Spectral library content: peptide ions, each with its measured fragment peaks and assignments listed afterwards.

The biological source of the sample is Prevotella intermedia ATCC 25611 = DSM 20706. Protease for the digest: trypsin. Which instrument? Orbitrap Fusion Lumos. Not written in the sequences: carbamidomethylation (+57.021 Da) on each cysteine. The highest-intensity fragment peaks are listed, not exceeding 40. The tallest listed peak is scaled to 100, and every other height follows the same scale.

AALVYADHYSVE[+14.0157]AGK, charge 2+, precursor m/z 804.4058
116.070 10
129.102 14 y1-H2O
130.086 9 y1-NH3
143.081 27 b2
147.112 13 y1
185.165 16 internal LV-CO
186.124 10 y2-H2O
204.134 39 y2
211.144 24
213.159 7 internal LV
256.165 100 b3
263.139 8 internal VY
275.172 26 y3
327.239 21 a4
355.234 21 b4
418.229 16 y4
487.194 12 internal YADH
518.299 12 b5
586.263 8
604.331 20 y6
627.295 23 y11^2
650.255 13
655.284 13
733.869 9
767.389 15 y7
816.350 8
836.356 15
841.419 11 b8
904.451 19 y8
980.413 8
1004.479 13 b9
1019.476 16 y9
1050.454 12
1081.915 7
1090.518 23 y10
1092.516 14
1172.565 8 b11-H2O
1190.585 10 b11
1236.570 7
1253.581 49 y11
Estimated probability: 0.90

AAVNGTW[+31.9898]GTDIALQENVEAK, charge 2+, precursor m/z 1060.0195
129.102 18 y1-H2O
143.081 23 b2
147.113 21 y1
174.055 9
197.128 19
202.050 9
214.119 32 internal VN
218.150 39 y2
242.150 31 b3
255.109 18
271.140 11 internal VNG
314.146 10
329.182 36 y3-H2O
343.162 16 internal ENV
347.193 40 y3
396.189 10 b5-NH3
398.168 14
426.199 10
446.262 24 y4
454.194 11
457.136 9
496.252 9 b6-H2O
560.305 52 y5
584.306 10
655.342 11
671.338 9 y6-H2O
689.348 59 y6
784.382 9
799.395 10 y7-H2O
800.382 32 y7-NH3
817.407 63 y7
930.490 64 y8
1001.528 100 y9
1114.612 31 y10
1229.639 40 y11
1330.685 15 y12
1387.709 41 y13
1588.756 15 y14-NH3
1605.779 12 y14
1763.846 14 y16
Estimated probability: 0.90

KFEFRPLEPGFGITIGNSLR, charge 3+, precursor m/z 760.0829
110.071 14
120.080 78 imm(F)
129.102 98
136.075 21
155.081 15 internal PG
175.118 28 y1
183.149 25 internal PL-CO
187.143 18
211.143 16 internal PL
326.171 39
359.171 15 internal PGFG
524.285 17 b8^2
546.299 100 y5
601.321 16 b10^2
616.343 21 y12^2
647.364 39
659.383 71 y6
660.859 17
674.856 18 b11^2
703.367 34 b12^2
745.912 13
873.514 27 y8
890.474 27
918.469 55
930.536 93 y9
937.518 33 y17^2
938.019 49 y17^2 iso1
955.487 30
1002.039 59 y18^2
1002.540 89 y18^2 iso1
1019.567 16 a8
1047.561 74 b8
1075.573 91 y19^2
1077.595 21 y10
1083.582 18
1134.626 29 y11
1201.636 21 b10
1231.679 47 y12
1243.634 27
1405.727 27 b12
Estimated probability: 0.99